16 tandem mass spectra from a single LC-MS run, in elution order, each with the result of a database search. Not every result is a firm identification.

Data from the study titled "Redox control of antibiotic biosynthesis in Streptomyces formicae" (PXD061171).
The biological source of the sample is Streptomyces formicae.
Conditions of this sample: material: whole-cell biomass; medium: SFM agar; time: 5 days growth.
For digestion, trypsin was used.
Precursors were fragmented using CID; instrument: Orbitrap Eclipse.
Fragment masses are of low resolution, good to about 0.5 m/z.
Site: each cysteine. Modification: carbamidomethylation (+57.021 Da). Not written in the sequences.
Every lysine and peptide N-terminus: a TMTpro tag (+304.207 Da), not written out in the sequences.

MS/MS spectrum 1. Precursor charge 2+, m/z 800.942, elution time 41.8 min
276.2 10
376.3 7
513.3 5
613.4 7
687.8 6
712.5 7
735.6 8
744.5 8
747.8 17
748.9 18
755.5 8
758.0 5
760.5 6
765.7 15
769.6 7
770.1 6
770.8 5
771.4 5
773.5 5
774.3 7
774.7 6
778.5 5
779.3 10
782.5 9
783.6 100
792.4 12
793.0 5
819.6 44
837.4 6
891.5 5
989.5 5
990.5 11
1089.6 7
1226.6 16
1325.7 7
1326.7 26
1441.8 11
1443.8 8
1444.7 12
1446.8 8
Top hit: AHVVAGVGTNDTR (very likely)
Monoisotopic mass: 1599.8654 Da | Bond coverage: 5 of 12
Fragment annotation: {"276.2": "y2", "376.3": "b1", "513.3": "b2", "613.4": "y12²⁺", "782.5": "b5", "819.6": "y8", "989.5": "y10", "1325.7": "b11"}

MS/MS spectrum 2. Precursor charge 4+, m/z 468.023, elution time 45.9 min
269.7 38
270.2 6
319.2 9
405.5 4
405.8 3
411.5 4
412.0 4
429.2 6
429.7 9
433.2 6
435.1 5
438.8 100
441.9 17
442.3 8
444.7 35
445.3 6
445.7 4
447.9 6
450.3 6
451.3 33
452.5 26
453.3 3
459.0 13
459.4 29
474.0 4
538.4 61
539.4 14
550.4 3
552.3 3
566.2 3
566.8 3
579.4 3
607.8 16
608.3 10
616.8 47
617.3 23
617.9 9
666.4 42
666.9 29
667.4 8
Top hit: RIEQGADGTVSK (very likely)
Monoisotopic mass: 1868.0613 Da | Bond coverage: 4 of 11
Fragment annotation: {"269.7": "y2²⁺", "319.2": "y3²⁺", "444.7": "b5²⁺", "451.3": "y1", "538.4": "y2", "539.4": "y2 iso1", "607.8": "b9-H2O²⁺", "616.8": "b9²⁺", "666.4": "b10²⁺"}

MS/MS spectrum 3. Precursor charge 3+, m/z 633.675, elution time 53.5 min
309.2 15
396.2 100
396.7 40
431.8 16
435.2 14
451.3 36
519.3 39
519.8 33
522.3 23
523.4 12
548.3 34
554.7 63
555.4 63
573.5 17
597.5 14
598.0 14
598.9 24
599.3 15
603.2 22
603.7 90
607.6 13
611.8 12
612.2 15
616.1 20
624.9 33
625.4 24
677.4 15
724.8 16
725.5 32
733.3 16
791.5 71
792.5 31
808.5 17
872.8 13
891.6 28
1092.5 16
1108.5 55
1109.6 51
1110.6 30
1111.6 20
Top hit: LTGNAEM(ox)APGDAK (very likely)
Monoisotopic mass: 1898.0065 Da | Bond coverage: 5 of 12
Fragment annotation: {"396.2": "y5²⁺", "431.8": "y6²⁺", "451.3": "y1", "519.3": "b2 or b7²⁺", "522.3": "y2", "548.3": "a3", "554.7": "b8²⁺", "603.7": "b9²⁺", "677.4": "y4-NH3", "724.8": "b12²⁺", "791.5": "y5", "792.5": "y5 iso1", "1108.5": "b8"}

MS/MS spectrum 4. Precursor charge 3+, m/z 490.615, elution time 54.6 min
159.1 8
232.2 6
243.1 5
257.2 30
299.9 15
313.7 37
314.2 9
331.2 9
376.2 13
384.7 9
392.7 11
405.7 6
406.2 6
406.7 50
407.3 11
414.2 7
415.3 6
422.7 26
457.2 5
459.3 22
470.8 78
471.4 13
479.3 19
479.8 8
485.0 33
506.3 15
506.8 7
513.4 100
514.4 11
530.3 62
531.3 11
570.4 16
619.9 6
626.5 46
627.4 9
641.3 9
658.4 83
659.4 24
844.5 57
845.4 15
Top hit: AHIWQAQVGR (near certain)
Monoisotopic mass: 1468.8224 Da | Bond coverage: 8 of 9
Fragment annotation: {"159.1": "W immonium", "232.2": "y2", "257.2": "b2²⁺ or y5-NH3²⁺", "313.7": "b3²⁺", "331.2": "y3", "376.2": "b1", "406.7": "b4²⁺", "422.7": "y7²⁺", "459.3": "y4", "470.8": "b5²⁺", "479.3": "y8²⁺", "485.0": "prec-H2O³⁺", "506.3": "b6²⁺", "513.4": "b2", "514.4": "b2 iso1", "530.3": "y5", "531.3": "y5 iso1", "570.4": "b7²⁺", "619.9": "b8²⁺", "626.5": "b3", "627.4": "b3 iso1", "641.3": "y6-NH3", "658.4": "y6", "659.4": "y6 iso1", "844.5": "y7", "845.4": "y7 iso1"}

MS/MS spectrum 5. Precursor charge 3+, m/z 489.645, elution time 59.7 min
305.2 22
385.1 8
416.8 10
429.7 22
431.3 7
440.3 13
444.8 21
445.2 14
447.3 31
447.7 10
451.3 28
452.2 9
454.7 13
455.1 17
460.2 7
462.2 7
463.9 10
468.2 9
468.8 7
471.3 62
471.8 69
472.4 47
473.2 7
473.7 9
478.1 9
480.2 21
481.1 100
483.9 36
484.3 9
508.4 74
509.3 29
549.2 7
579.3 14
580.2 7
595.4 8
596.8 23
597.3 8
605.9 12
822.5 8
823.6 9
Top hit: AQVALTAGK (very likely)
Monoisotopic mass: 1465.9114 Da | Bond coverage: 3 of 8
Fragment annotation: {"444.8": "b6²⁺", "451.3": "y1", "452.2": "y1 iso1", "471.3": "b7-H2O²⁺", "480.2": "b7²⁺", "483.9": "prec-H2O³⁺", "508.4": "y2", "509.3": "y2 iso1", "579.3": "y3", "580.2": "y3 iso1"}

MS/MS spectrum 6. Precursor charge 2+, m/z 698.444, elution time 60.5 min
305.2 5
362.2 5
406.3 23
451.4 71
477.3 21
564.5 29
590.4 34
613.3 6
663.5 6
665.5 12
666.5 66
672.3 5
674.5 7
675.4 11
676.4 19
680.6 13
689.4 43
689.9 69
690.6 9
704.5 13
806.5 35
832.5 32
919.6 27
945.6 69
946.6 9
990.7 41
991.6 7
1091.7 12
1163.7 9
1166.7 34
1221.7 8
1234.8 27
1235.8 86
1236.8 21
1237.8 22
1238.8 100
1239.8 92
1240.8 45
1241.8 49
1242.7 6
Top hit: TALNQIK (near certain)
Monoisotopic mass: 1394.8742 Da | Bond coverage: 6 of 6
Fragment annotation: {"406.3": "b1", "451.4": "y1", "477.3": "b2", "564.5": "y2", "590.4": "b3", "674.5": "y3-H2O", "675.4": "y3-NH3", "689.4": "prec-H2O²⁺", "704.5": "b4", "806.5": "y4", "832.5": "b5", "919.6": "y5", "945.6": "b6", "946.6": "b6 iso1", "990.7": "y6", "991.6": "y6 iso1"}

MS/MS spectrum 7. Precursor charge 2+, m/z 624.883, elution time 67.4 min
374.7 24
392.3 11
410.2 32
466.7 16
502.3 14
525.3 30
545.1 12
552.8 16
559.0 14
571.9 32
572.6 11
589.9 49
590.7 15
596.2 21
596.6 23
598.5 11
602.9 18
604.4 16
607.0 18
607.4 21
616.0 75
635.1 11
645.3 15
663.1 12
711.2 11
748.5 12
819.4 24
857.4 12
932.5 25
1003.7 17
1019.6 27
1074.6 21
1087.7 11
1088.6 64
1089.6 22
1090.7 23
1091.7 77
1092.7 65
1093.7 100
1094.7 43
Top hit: SATLAALAAR (very likely)
Monoisotopic mass: 1247.7522 Da | Bond coverage: 6 of 9
Fragment annotation: {"392.3": "b1", "616.0": "prec-H2O²⁺", "748.5": "b5", "819.4": "b6", "857.4": "y9", "932.5": "b7", "1003.7": "b8", "1074.6": "b9"}

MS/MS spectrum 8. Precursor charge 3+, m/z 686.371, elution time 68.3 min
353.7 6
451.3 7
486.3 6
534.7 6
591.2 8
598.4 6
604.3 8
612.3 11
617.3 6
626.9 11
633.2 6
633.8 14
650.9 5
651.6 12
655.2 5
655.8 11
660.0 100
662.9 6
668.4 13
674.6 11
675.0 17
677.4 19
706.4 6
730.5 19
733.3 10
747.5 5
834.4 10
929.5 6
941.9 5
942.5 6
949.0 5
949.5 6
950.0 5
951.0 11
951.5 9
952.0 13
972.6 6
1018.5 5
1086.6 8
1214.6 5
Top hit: VAAALLENHTEGEVSGR (near certain)
Monoisotopic mass: 2056.0874 Da | Bond coverage: 9 of 16
Fragment annotation: {"486.3": "y9²⁺", "604.3": "y6", "612.3": "b9²⁺", "617.3": "b4", "655.8": "y12-NH3²⁺ or y12-H2O²⁺", "662.9": "b10²⁺", "730.5": "b5", "733.3": "y7", "834.4": "y8", "941.9": "b16²⁺", "972.6": "b7", "1086.6": "b8", "1214.6": "y11"}

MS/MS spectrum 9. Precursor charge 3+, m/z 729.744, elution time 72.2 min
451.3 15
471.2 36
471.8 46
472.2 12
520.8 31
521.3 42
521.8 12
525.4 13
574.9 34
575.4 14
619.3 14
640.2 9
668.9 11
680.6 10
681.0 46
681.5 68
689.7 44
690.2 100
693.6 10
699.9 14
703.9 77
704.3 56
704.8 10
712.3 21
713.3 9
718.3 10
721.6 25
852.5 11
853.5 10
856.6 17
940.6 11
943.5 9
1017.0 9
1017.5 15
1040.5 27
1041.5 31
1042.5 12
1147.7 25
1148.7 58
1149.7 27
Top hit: HLEEQVPVVVLDVGHGR (very likely)
Monoisotopic mass: 2186.2132 Da | Bond coverage: 7 of 16
Fragment annotation: {"471.2": "b5²⁺", "520.8": "b6²⁺", "525.4": "y5", "619.3": "b8²⁺", "640.2": "y6", "718.3": "b10²⁺", "852.5": "y8", "1040.5": "b6", "1147.7": "y11"}

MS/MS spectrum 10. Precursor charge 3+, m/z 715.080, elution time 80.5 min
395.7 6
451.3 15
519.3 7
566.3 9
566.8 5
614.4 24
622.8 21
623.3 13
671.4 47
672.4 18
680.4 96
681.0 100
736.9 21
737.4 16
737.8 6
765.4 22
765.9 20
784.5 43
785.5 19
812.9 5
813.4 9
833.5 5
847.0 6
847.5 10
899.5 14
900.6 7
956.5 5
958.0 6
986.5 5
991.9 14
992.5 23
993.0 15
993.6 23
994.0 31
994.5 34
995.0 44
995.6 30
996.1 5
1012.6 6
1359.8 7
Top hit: VDRDEVLLDIGYK (near certain)
Monoisotopic mass: 2142.2182 Da | Bond coverage: 8 of 12
Fragment annotation: {"395.7": "b4²⁺", "451.3": "y1", "519.3": "b2", "566.3": "b7²⁺", "614.4": "y2", "622.8": "b8²⁺", "671.4": "y3", "672.4": "y3 iso1", "680.4": "b9²⁺", "736.9": "b10²⁺", "765.4": "b11²⁺", "784.5": "y4", "785.5": "y4 iso1", "813.4": "y11²⁺", "847.0": "b12²⁺", "899.5": "y5", "900.6": "y5 iso1", "1012.6": "y6", "1359.8": "b9"}

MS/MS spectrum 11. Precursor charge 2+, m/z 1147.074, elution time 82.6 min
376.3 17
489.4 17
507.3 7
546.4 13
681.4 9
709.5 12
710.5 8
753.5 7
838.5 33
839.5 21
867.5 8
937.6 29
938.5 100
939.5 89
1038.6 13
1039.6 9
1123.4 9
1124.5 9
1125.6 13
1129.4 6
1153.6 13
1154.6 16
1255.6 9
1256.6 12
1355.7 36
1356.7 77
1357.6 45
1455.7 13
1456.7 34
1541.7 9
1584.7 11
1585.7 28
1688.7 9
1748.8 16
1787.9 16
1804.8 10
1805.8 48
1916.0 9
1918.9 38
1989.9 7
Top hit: ALGYEVTDSDANFVQFGR (near certain)
Monoisotopic mass: 2292.1347 Da | Bond coverage: 12 of 17
Fragment annotation: {"376.3": "b1", "489.4": "b2", "507.3": "y4", "546.4": "b3", "681.4": "a4", "709.5": "b4", "753.5": "y6", "838.5": "b5", "839.5": "b5 iso1", "867.5": "y7", "937.6": "b6", "938.5": "y8", "1038.6": "b7", "1039.6": "b7 iso1", "1125.6": "a8", "1153.6": "b8", "1255.6": "y11", "1355.7": "b10", "1356.7": "y12", "1357.6": "y12 iso1", "1455.7": "y13", "1584.7": "y14", "1787.9": "y16-NH3", "1804.8": "y16"}

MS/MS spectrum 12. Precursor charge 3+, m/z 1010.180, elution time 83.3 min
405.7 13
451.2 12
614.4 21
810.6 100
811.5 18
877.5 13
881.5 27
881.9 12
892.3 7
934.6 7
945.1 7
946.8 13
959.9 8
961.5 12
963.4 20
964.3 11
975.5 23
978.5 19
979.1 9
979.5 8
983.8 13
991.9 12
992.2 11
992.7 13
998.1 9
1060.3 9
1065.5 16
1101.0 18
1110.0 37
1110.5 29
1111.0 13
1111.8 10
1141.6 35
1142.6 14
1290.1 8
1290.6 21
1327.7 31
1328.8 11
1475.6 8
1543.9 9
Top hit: DISGSLTYWDTSDATTEAPVYK (very likely)
Monoisotopic mass: 3027.5210 Da | Bond coverage: 10 of 21
Fragment annotation: {"405.7": "y4²⁺", "451.2": "y1", "614.4": "y2", "810.6": "y4", "811.5": "y4 iso1", "877.5": "b6", "881.5": "y5", "959.9": "b15²⁺", "978.5": "b7", "1065.5": "b17-H2O²⁺", "1101.0": "b18-H2O²⁺", "1110.0": "b18²⁺", "1141.6": "b8", "1142.6": "b8 iso1", "1327.7": "b9", "1328.8": "b9 iso1", "1543.9": "b11"}

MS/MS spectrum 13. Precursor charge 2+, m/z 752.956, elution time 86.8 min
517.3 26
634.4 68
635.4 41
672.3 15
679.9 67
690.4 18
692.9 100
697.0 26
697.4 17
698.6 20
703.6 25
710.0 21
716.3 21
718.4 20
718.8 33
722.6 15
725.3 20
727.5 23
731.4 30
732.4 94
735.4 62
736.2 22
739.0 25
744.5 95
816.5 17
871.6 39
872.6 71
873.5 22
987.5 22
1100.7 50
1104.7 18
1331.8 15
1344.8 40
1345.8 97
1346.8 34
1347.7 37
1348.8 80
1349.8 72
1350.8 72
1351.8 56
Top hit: TLDLTLAAVAGR (toss-up)
Fragment annotation: {"634.4": "b3", "871.6": "y9"}

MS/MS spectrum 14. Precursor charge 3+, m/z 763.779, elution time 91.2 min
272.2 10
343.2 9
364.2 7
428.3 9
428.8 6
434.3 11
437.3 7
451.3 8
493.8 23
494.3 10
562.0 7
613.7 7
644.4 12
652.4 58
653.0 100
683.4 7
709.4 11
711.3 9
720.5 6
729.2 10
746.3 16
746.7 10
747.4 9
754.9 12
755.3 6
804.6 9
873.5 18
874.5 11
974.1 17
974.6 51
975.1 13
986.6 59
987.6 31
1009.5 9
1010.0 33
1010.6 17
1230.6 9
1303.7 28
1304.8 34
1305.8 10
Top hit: EPLTQLPGPQQIVQLAPR (very likely)
Monoisotopic mass: 2288.3177 Da | Bond coverage: 7 of 17
Fragment annotation: {"272.2": "y2", "343.2": "y3", "434.3": "b1", "437.3": "b5²⁺", "493.8": "b6²⁺", "644.4": "b3", "652.4": "y12²⁺", "683.4": "y6", "709.4": "y13²⁺", "873.5": "b5", "874.5": "b5 iso1", "974.1": "b15²⁺", "986.6": "b6", "987.6": "b6 iso1", "1010.0": "b16²⁺", "1303.7": "y12"}

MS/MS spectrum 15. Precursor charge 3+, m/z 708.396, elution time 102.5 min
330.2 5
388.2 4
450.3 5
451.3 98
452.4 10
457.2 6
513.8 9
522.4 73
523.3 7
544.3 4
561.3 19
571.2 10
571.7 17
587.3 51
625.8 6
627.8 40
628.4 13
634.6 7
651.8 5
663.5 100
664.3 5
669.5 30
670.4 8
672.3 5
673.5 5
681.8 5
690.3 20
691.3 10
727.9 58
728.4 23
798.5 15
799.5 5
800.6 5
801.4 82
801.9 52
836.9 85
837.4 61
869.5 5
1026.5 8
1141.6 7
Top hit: NSMYLLDLAEFAK (near certain)
Monoisotopic mass: 2122.1630 Da | Bond coverage: 8 of 12
Fragment annotation: {"451.3": "y1", "452.4": "y1 iso1", "457.2": "b5²⁺", "513.8": "b6²⁺", "522.4": "y2", "523.3": "y2 iso1", "571.7": "b7²⁺", "627.8": "b8²⁺", "663.5": "b9²⁺", "669.5": "y3", "670.4": "y3 iso1", "727.9": "b10²⁺", "798.5": "y4", "799.5": "y4 iso1", "801.4": "b11²⁺", "836.9": "b12²⁺", "869.5": "y5", "1026.5": "b6", "1141.6": "b7"}

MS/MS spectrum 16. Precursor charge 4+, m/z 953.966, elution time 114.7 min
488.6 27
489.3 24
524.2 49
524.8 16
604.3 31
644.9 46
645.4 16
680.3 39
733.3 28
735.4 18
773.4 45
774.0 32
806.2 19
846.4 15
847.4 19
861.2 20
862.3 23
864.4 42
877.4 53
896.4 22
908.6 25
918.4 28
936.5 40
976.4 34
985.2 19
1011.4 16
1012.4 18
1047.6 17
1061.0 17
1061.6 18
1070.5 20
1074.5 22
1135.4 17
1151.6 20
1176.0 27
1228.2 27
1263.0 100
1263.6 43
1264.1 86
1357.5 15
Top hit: EADDAAVAQLADAFTEVSFEAGQVIVQEGDAADR (very likely)
Monoisotopic mass: 3811.8349 Da | Bond coverage: 10 of 33
Fragment annotation: {"604.3": "y6", "644.9": "b10²⁺", "733.3": "y7", "735.4": "b4", "773.4": "b13²⁺", "877.4": "b6", "896.4": "y17²⁺", "976.4": "b7", "1011.4": "b17²⁺", "1047.6": "b8", "1061.0": "y20²⁺", "1263.0": "y24²⁺"}